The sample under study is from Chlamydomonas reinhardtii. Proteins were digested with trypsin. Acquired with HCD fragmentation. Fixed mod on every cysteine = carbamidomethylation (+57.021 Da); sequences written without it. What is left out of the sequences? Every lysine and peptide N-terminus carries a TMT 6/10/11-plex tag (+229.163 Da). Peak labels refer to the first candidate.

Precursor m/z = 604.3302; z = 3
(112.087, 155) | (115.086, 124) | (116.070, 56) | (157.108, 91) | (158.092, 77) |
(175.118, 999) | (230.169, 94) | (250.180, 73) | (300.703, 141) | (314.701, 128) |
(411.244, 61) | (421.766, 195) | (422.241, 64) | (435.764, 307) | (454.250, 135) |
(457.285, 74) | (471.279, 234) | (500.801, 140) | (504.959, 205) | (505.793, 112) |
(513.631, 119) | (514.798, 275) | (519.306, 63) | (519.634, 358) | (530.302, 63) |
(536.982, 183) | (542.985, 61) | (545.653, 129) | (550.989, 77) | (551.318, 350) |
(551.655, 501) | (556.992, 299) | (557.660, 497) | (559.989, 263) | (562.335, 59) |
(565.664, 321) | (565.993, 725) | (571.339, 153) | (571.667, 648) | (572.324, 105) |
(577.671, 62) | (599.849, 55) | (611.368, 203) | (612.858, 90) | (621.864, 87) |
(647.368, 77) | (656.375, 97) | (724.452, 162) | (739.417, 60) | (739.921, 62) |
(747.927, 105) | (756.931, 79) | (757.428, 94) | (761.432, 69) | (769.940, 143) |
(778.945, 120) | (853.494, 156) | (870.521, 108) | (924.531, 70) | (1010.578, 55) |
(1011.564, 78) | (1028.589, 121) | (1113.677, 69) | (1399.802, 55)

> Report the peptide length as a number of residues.
The peptide is 13 residues long.

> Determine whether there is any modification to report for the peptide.
Yes, this peptide has phosphorylation on S10.

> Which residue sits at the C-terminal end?
Arginine, i.e. R.

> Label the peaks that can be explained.
y1 +R	175.118
b2(2+) +IR	250.180
b3(2+) +E	314.701
b5 +LE	870.521
b5(2+)	435.764
b6(2+) +A	471.279
b7 +S	1028.589
b7(2+)	514.798
b8(2+) +L	571.339
b9(2+) +T	621.864
y1-H2O	157.108
y1-NH3	158.092
y5-H3PO4	572.324
y8-H3PO4(2+)	422.241
b3-NH3	611.368
b4-NH3	724.452
b5-NH3	853.494
b6-NH3	924.531
b7-H2O	1010.578
b7-NH3	1011.564
b7-H2O(2+)	505.793
b8-H2O(2+)	562.335
b9-H2O(2+)	612.858
b10-H3PO4(2+)	656.375
b12-H3PO4(2+)	769.940
p-H3PO4(3+)	571.667
imm(R-NH3)	112.087
intact tag	230.169

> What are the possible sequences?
{"IRELEASLTS[+79.9663]ARR": 0.85, "IRELEASLT[+79.9663]SARR": 0.15}
Positional isomers that this scan does not fully resolve.

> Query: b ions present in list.
b2, b3, b5, b6, b7, b8 and b9.

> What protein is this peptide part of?
Tektin (CHLREDRAFT_24358, A8J8F6), residues 448 to 460.